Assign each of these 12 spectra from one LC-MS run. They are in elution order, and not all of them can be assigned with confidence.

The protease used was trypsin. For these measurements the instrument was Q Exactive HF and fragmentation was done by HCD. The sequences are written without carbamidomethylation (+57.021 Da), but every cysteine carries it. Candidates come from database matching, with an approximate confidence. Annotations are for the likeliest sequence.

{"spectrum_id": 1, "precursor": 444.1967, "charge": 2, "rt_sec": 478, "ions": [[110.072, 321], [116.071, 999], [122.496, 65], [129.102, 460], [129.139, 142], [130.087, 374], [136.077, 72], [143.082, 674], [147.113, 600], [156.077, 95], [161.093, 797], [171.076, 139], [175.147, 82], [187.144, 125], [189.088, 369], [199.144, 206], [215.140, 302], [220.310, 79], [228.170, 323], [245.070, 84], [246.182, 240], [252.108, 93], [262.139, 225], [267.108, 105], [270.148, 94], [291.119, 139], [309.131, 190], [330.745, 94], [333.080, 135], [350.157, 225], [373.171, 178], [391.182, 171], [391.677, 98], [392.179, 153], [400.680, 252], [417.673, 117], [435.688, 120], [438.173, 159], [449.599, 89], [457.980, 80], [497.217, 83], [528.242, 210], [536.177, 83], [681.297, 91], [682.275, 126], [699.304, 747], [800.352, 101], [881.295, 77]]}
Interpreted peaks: 147.113: y1 +K, 262.139: y2 +D, 391.182: y3 +E, 528.242: y4 +H, 699.304: y6 +GN, 350.157: y6(2+), 800.352: y7 +T, 400.680: y7(2+), 189.088: b2 +ST, 497.217: b5 +GNH, 129.102: y1-H2O, 130.087: y1-NH3, 373.171: y3-H2O, 681.297: y6-H2O, 682.275: y6-NH3, 391.677: y7-H2O(2+), 171.076: b2-H2O, 161.093: a2, 435.688: parent-NH3(2+), 252.108: internal-NH, 267.108: internal-HE, 309.131: internal-GNH, 438.173: internal-GNHE, 110.072: immonium H
Match: STGNHEDK
How sure: near certain
Error: +0.9 ppm | Cleavages seen: 6 of 7 | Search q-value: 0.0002

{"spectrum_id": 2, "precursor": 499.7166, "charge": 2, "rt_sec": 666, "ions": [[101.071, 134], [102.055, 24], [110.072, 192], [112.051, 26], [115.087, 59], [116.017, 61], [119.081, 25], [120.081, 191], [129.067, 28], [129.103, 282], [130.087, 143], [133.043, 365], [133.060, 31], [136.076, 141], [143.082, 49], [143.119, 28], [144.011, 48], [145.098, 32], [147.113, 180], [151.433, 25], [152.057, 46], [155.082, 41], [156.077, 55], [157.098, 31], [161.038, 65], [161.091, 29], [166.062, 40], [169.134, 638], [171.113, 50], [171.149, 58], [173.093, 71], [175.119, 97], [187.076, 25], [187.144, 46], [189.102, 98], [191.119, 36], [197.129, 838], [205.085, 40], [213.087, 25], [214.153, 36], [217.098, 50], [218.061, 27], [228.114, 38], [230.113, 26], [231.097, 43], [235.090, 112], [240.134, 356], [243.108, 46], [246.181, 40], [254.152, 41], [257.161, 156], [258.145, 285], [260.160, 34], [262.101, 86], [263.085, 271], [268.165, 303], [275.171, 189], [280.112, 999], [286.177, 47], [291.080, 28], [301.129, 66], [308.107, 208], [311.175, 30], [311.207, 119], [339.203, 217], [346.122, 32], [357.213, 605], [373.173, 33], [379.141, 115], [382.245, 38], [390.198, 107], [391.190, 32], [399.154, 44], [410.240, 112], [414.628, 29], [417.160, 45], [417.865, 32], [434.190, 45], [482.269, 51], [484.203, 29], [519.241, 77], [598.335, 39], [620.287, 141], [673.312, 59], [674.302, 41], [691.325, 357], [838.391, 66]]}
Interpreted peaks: 147.113: y1 +K, 275.171: y2 +Q, 390.198: y3 +D, 519.241: y4 +E, 620.287: y5 +T, 691.325: y6 +A, 838.391: y7 +F, 308.107: b2 +CF, 379.141: b3 +A, 129.103: y1-H2O, 130.087: y1-NH3, 257.161: y2-H2O, 258.145: y2-NH3, 373.173: y3-NH3, 673.312: y6-H2O, 674.302: y6-NH3, 133.043: a1, 280.112: a2, 346.122: internal-TED, 417.160: internal-ATED, 101.071: immonium Q, 102.055: immonium E, 120.081: immonium F
Match: CFATEDQK
How sure: near certain
Error: +1.2 ppm | Cleavages seen: 7 of 7 | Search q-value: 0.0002

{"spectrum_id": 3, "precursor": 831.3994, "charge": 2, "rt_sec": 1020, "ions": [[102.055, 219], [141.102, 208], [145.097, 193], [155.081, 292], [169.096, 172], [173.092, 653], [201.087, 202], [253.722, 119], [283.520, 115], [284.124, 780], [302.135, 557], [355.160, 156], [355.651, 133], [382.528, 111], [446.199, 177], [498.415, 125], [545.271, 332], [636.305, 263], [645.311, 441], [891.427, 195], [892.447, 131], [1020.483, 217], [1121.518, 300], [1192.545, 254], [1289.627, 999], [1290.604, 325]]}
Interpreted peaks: 891.427: y9, 1020.483: y10 +E, 1121.518: y11 +T, 1289.627: y13 +PA, 645.311: y13(2+), 173.092: b2 +AT, 302.135: b3 +E, 636.305: y13-H2O(2+), 155.081: b2-H2O, 284.124: b3-H2O, 355.160: b4-H2O, 145.097: a2, 141.102: internal-AP-CO, 169.096: internal-AP, 201.087: internal-EA, 102.055: immonium E
Match: ATEAPATETTEAAAEAK
How sure: very likely
Error: +3.1 ppm | Cleavages seen: 6 of 16 | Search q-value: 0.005

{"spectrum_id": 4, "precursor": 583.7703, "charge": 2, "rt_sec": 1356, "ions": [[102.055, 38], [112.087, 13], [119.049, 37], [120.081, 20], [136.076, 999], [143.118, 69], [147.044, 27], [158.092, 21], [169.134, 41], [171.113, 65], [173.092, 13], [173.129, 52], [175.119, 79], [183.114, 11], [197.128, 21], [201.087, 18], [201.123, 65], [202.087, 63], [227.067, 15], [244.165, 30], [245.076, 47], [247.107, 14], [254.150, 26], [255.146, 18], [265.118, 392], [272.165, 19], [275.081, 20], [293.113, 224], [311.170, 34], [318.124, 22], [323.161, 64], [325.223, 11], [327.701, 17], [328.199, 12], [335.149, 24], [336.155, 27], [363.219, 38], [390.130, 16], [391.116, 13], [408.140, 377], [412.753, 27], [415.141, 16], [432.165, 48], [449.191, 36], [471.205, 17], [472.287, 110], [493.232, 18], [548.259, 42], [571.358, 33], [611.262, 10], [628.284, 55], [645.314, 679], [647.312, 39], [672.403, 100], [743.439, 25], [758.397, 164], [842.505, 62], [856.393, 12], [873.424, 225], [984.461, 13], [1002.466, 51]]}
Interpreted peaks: 175.119: y1 +R, 335.149: y2 +C, 449.191: y3 +N, 548.259: y4 +V, 645.314: y5 +P, 323.161: y5(2+), 758.397: y6 +L, 873.424: y7 +D, 1002.466: y8 +E, 293.113: b2 +YE, 408.140: b3 +D, 158.092: y1-NH3, 318.124: y2-NH3, 432.165: y3-NH3, 628.284: y5-NH3, 856.393: y7-NH3, 984.461: y8-H2O, 390.130: b3-H2O, 265.118: a2, 169.134: internal-PV-CO, 197.128: internal-PV, 227.067: internal-ED-H2O, 245.076: internal-ED, 275.081: internal-NC, 311.170: internal-PVN, 471.205: internal-PVNC, 102.055: immonium E, 112.087: immonium R-NH3, 136.076: immonium Y
Match: YEDLPVNCR via the M+1 peak
How sure: near certain
Cleavages seen: 8 of 8 | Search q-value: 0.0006

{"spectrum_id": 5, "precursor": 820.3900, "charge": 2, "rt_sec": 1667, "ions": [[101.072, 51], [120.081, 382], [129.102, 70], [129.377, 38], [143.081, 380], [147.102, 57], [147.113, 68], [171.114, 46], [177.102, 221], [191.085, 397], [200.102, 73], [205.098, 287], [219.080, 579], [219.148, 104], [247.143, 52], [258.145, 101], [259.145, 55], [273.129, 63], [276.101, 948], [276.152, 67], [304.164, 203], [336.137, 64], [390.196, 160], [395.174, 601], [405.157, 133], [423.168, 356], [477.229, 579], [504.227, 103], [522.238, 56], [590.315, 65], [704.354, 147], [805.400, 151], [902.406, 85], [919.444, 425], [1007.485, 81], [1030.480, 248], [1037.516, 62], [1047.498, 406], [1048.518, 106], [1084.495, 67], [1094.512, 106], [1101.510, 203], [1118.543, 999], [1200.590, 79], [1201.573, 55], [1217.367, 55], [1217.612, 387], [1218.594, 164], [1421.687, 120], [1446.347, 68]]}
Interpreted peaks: no assignments
Match: unassigned

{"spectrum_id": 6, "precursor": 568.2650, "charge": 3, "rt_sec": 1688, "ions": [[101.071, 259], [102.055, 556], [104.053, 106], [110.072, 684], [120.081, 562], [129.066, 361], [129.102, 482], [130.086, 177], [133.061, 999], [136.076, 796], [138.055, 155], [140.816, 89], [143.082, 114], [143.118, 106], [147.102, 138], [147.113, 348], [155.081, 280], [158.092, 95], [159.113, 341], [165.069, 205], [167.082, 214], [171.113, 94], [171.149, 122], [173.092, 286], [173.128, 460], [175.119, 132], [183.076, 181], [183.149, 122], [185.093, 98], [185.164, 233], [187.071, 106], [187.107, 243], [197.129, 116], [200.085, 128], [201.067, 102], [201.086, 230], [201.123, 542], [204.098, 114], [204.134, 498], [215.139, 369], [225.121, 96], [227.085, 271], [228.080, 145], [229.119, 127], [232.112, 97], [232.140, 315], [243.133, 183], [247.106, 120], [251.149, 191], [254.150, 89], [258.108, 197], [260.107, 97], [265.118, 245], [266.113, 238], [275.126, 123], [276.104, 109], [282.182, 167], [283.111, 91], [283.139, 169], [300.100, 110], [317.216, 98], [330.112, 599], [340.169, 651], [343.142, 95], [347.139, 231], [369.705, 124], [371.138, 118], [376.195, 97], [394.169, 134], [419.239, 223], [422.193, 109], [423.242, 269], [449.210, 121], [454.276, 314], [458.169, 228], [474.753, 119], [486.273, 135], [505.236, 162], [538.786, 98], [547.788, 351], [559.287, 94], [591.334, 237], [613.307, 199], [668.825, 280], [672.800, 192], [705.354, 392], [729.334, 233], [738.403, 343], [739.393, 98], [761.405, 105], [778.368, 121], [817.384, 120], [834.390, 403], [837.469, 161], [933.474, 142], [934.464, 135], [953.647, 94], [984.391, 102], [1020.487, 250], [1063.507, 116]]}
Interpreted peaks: 147.113: y1 +K, 204.134: y2 +G, 317.216: y3 +L, 159.113: y3(2+), 454.276: y4 +H, 591.334: y5 +H, 738.403: y6 +F, 369.705: y6(2+), 837.469: y7 +V, 419.239: y7(2+), 547.788: y10(2+) +GAE, 613.307: y11(2+) +M, 201.086: b2 +EA, 129.102: y1-H2O, 130.086: y1-NH3, 187.107: y2-NH3, 474.753: y8-H2O(2+), 538.786: y10-H2O(2+), 668.825: y12-NH3(2+), 183.076: b2-H2O, 330.112: b3-H2O, 458.169: b4-H2O, 102.055: a1, 173.092: a2, 258.108: internal-GAE, 260.107: internal-MGA, 347.139: internal-AM[+15.9949]Q, 422.193: internal-FHH, 101.071: immonium Q, 104.053: immonium M, 110.072: immonium H, 120.081: immonium F
Match: EAM[+15.9949]QMGAEVFHHLGK via the M+2 peak
How sure: toss-up
Runners-up: EAM[+15.9949]Q[+0.9840]MGAEVFHHLGK via the M+1 peak [long shot]

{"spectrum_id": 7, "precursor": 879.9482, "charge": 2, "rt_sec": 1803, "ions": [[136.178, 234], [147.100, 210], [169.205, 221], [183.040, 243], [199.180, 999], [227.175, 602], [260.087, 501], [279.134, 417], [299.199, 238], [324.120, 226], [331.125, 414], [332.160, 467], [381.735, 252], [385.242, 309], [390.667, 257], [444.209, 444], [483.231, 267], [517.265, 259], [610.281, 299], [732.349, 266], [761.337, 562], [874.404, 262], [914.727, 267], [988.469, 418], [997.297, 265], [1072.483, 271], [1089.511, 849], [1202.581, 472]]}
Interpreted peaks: 517.265: y4, 761.337: y6 +DE, 988.469: y8 +NI, 1089.511: y9 +T, 1202.581: y10 +I, 227.175: b2 +LI, 1072.483: y9-NH3, 199.180: a2, 260.087: internal-SDG, 331.125: internal-SDGA, 444.209: internal-TNID
Match: LISDGAITNIDENQQK
How sure: very likely
Error: +1.3 ppm | Cleavages seen: 6 of 15 | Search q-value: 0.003

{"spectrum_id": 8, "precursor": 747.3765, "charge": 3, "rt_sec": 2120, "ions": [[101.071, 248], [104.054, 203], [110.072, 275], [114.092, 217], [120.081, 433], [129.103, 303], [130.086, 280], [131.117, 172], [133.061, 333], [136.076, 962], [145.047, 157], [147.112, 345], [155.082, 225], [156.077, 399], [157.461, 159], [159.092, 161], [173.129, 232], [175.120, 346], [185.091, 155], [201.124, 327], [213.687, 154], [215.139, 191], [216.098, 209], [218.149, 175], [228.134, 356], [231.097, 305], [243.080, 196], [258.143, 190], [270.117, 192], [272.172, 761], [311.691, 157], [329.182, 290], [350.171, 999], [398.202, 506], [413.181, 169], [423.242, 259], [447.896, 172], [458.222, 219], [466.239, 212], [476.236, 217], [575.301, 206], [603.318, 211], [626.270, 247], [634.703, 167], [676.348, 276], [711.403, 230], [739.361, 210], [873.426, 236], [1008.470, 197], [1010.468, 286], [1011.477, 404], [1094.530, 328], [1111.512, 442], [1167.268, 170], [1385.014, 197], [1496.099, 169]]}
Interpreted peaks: 147.112: y1 +K, 218.149: y2 +A, 476.236: y4 +EE, 575.301: y5 +V, 676.348: y6 +T, 1010.468: y9 +GNY, 1111.512: y10 +T, 228.134: b2 +IN, 329.182: b3 +T, 458.222: b4 +E, 129.103: y1-H2O, 130.086: y1-NH3, 201.124: y2-NH3, 258.143: internal-ISG, 136.076: immonium Y, 1011.477: y9 isotope
Match: INTEISGGSGVITGNYTVEEAK via the M+1 peak
How sure: very likely
Cleavages seen: 10 of 21 | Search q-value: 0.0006

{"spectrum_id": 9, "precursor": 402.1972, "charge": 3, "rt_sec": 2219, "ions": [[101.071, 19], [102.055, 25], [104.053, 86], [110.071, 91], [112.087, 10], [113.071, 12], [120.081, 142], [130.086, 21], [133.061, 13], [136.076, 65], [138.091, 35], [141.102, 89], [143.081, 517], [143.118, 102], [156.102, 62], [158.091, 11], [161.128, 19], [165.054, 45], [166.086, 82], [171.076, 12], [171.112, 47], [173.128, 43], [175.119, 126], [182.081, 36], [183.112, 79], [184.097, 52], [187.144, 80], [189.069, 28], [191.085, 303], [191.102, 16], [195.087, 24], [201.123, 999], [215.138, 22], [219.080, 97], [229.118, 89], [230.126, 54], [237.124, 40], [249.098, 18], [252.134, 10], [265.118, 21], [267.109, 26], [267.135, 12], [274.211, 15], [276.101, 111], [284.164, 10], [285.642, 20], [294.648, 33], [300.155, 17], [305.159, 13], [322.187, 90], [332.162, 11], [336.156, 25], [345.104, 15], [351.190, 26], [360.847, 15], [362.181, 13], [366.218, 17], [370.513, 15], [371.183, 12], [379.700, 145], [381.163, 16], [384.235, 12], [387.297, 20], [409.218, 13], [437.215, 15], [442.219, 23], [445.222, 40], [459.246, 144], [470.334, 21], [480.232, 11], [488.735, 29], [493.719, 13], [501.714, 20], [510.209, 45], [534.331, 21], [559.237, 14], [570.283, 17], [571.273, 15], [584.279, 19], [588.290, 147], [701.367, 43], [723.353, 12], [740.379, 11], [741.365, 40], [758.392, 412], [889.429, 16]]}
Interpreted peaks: 175.119: y1 +R, 322.187: y2 +F, 459.246: y3 +H, 230.126: y3(2+), 588.290: y4 +E, 294.648: y4(2+), 701.367: y5 +L, 351.190: y5(2+), 758.392: y6 +G, 379.700: y6(2+), 889.429: y7 +M, 445.222: y7(2+), 488.735: y8(2+) +S, 229.118: b2 +DL, 158.091: y1-NH3, 305.159: y2-NH3, 442.219: y3-NH3, 570.283: y4-H2O, 285.642: y4-H2O(2+), 740.379: y6-H2O, 741.365: y6-NH3, 371.183: y6-NH3(2+), 201.123: a2, 143.118: internal-GL-CO, 171.112: internal-GL, 189.069: internal-MG, 191.085: internal-SM-CO, 219.080: internal-SM, 249.098: internal-EH-H2O, 267.109: internal-EH, 276.101: internal-SMG, 300.155: internal-GLE, 332.162: internal-LSM, 437.215: internal-GLEH, 102.055: immonium E, 104.053: immonium M, 110.071: immonium H, 112.087: immonium R-NH3, 120.081: immonium F
Match: DLSMGLEHFR
How sure: near certain
Error: -0.7 ppm | Cleavages seen: 8 of 9 | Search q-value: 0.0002

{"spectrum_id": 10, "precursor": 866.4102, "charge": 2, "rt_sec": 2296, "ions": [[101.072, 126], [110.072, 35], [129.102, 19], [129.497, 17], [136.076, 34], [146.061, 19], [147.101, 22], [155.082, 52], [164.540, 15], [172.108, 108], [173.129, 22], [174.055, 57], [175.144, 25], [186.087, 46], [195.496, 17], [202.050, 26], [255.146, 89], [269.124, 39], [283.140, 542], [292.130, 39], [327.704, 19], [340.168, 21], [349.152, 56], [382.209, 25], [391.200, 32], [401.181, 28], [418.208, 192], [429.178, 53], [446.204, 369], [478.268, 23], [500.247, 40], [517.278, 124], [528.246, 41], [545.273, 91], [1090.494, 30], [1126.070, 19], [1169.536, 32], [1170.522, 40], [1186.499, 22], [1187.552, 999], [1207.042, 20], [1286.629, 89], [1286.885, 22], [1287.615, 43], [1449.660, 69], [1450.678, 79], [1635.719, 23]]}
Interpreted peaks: 478.268: y4, 1090.494: y9, 1187.552: y10 +P, 1286.629: y11 +V, 155.082: b2 +PG, 283.140: b3 +Q, 446.204: b4 +Y, 545.273: b5 +V, 1169.536: y10-H2O, 1170.522: y10-NH3, 429.178: b4-NH3, 528.246: b5-NH3, 255.146: a3, 418.208: a4, 517.278: a5, 186.087: internal-GQ, 269.124: internal-PGN, 292.130: internal-QY, 349.152: internal-GQY, 391.200: internal-QYV, 101.072: immonium Q, 136.076: immonium Y
Match: PGQYVPGNMYFTTTR
How sure: very likely
Error: -1.6 ppm | Cleavages seen: 6 of 14 | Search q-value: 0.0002

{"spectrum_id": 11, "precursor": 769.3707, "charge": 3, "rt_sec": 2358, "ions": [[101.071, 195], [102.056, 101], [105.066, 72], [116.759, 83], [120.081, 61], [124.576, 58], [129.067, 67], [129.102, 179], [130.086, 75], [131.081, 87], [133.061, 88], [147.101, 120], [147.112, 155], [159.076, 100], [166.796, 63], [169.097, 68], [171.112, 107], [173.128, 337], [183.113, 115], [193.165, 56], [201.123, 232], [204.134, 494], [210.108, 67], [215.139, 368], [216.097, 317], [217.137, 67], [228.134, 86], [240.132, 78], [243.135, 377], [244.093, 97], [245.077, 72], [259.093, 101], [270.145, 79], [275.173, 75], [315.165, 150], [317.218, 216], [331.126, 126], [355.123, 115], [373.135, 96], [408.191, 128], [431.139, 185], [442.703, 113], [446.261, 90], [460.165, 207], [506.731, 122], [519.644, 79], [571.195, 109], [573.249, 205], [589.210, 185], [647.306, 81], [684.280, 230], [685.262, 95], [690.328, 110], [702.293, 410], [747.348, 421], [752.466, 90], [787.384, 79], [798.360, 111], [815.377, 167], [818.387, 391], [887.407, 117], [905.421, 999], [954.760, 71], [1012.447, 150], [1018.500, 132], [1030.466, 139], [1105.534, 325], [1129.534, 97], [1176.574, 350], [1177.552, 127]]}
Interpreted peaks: 147.112: y1 +K, 204.134: y2 +G, 317.218: y3 +I, 446.261: y4 +E, 690.328: y6 +DE, 747.348: y7 +G, 818.387: y8 +A, 905.421: y9 +S, 1018.500: y10 +I, 1105.534: y11 +S, 1176.574: y12 +A, 243.135: b2 +IE, 573.249: b5 +SNE, 702.293: b6 +E, 815.377: b7 +I, 1030.466: b9 +SQ, 1129.534: b10 +V, 129.102: y1-H2O, 130.086: y1-NH3, 887.407: y9-H2O, 684.280: b6-H2O, 685.262: b6-NH3, 1012.447: b9-H2O, 215.139: a2, 787.384: a7, 129.067: internal-AG, 131.081: internal-AS-CO, 159.076: internal-AS, 171.112: internal-VA, 173.128: internal-IS-CO, 183.113: internal-IS-H2O, 201.123: internal-IS, 216.097: internal-SQ, 228.134: internal-QV, 244.093: internal-NE, 245.077: internal-DE, 259.093: internal-EE, 315.165: internal-SQV, 331.126: internal-ESN, 355.123: internal-NEE-H2O, 373.135: internal-NEE, 431.139: internal-GDEE, 460.165: internal-ESNE, 101.071: immonium Q, 102.056: immonium E
Match: IESNEEISQVASISAGDEEIGK via the M+1 peak
How sure: near certain
Cleavages seen: 16 of 21 | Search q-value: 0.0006

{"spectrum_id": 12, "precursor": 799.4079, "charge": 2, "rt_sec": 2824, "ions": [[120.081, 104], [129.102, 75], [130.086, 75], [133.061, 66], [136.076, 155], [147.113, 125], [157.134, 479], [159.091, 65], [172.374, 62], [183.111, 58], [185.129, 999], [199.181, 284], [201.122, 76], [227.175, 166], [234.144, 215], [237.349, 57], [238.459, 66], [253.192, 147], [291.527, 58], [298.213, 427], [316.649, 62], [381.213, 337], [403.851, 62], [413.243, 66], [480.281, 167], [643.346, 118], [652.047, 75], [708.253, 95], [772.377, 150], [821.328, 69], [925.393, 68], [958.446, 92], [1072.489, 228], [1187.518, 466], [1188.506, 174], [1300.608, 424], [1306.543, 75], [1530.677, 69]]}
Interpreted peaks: 147.113: y1 +K, 234.144: y2 +S, 381.213: y3 +F, 480.281: y4 +V, 643.346: y5 +Y, 772.377: y6 +E, 958.446: y8 +GE, 1072.489: y9 +N, 1187.518: y10 +D, 1300.608: y11 +L, 185.129: b2 +LA, 298.213: b3 +I, 129.102: y1-H2O, 130.086: y1-NH3, 157.134: a2, 199.181: internal-IL-CO, 227.175: internal-IL, 120.081: immonium F, 136.076: immonium Y
Match: LAILDNGEEYVFSK
How sure: near certain
Error: -1.4 ppm | Cleavages seen: 11 of 13 | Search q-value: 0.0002